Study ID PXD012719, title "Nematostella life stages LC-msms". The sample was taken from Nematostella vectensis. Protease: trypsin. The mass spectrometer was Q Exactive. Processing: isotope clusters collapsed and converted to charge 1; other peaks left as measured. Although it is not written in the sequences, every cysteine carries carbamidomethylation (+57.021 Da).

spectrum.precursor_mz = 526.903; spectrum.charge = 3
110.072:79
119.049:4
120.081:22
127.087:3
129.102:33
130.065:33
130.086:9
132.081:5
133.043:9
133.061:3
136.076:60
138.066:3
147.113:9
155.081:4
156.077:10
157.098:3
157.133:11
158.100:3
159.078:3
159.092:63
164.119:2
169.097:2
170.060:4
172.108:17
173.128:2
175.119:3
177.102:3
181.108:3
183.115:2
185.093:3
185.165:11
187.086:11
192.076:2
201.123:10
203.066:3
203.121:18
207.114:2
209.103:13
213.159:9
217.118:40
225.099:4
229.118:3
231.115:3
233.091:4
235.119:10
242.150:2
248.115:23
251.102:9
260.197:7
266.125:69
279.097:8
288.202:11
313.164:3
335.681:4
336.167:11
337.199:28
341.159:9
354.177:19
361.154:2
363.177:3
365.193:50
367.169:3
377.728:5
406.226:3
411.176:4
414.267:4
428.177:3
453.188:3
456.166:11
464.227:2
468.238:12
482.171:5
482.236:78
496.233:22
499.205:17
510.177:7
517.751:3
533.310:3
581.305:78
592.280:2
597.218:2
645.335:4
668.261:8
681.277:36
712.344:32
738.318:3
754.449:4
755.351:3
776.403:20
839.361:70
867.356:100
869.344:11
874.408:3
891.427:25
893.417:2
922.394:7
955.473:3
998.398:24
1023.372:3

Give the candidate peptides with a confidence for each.
CGTHAPGWMVGAHPT, probability 99%

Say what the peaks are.
110.07 imm(H) | 127.09 int(PG-CO) | 129.10 int(VG-CO) | 133.04 a1 | 155.08 int(PG) | 157.10 int(VG) | 159.08 int(GT) | 159.09 imm(W) | 169.10 int(AP) | 181.11 int(HA-CO) | 203.12 int(MV-CO) | 209.10 int(HA) | 217.12 y2 | 231.12 int(MV) | 235.12 int(HP) | 266.13 int(GAH) | 336.17 y3-H2O | 341.16 int(PGW) | 354.18 y3 | 363.18 int(HAPG) | 365.19 int(VGAH) | 456.17 b4 | 464.23 y5-H2O | 482.24 y5 | 517.75 y10-H2O++ | 581.31 y6 | 681.28 b7 | 712.34 y7 | 839.36 a8 | 867.36 b8 | 998.40 b9